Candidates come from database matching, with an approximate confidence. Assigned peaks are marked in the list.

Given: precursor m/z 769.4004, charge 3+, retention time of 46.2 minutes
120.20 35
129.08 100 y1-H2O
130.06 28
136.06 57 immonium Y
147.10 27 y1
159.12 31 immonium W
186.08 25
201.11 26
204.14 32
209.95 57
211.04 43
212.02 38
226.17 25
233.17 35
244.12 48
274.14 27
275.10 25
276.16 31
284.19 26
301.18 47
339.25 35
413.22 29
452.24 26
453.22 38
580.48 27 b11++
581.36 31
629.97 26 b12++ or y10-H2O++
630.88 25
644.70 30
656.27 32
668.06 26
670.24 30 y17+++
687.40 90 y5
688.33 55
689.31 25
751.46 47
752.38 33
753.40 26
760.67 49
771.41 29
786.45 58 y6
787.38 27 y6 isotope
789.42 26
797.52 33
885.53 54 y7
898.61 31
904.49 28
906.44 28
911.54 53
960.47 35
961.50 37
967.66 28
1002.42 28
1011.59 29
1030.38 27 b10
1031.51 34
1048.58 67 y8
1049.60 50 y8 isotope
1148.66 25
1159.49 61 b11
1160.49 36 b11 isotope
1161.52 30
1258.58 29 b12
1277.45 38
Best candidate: KLGQSLDCNAEVYVVPWEKK
Estimated probability: 90%
Mods: none
Chemical formula: C104H164N26O31S
Precursor mass error: +0.7 ppm
Cleavages seen: 8 of 19
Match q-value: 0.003
Protein match: Kininogen-1 (KNG1, P01042)
Protein positions: 344-363
Neutral mass: 2305.179 Da

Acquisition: The specimen is from Homo sapiens. Sample conditions: material: cerebrospinal fluid; clinical group: non-pregnant. Proteolysis: trypsin. Fragmentation was carried out by HCD, with Orbitrap Fusion Lumos as the instrument. Fragment masses are of low resolution, good to about 0.5 m/z.